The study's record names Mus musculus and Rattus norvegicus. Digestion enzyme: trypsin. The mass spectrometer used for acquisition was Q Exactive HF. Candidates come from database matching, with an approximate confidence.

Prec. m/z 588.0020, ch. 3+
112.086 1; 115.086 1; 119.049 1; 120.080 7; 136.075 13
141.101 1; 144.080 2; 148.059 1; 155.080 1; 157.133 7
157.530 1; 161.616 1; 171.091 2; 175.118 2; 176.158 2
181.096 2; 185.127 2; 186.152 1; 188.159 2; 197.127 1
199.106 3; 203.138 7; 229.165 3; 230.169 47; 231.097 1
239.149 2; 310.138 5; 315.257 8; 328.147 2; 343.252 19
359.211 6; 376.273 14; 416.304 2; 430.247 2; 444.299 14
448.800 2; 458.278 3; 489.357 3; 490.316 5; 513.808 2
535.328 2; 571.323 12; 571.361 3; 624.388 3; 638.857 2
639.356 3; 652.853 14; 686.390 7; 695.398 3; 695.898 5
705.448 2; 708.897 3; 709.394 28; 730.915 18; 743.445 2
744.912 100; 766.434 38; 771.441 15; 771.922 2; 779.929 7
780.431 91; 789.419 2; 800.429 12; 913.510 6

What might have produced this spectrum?
(tmt)-LTPTEVRDYLAAIA
How sure: almost certain, 99%

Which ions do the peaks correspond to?
imm(R-NH3) 112.086; imm(Y) 136.075; internal TP-H2O 181.096; y2-H2O 185.127; internal TP 199.106; y2 203.138; whole tag 230.169; internal TE 231.097; internal PTE-H2O 310.138; a1 315.257; internal PTE 328.147; b1 343.252; a2 416.304; b2 444.299; b7²⁺ 513.808; b8²⁺ 571.323; b4-H2O 624.388; b9²⁺ 652.853; b10²⁺ 709.394; a5 743.445; b11²⁺ 744.912; b5 771.441; b12-NH3²⁺ 771.922; b12²⁺ 780.431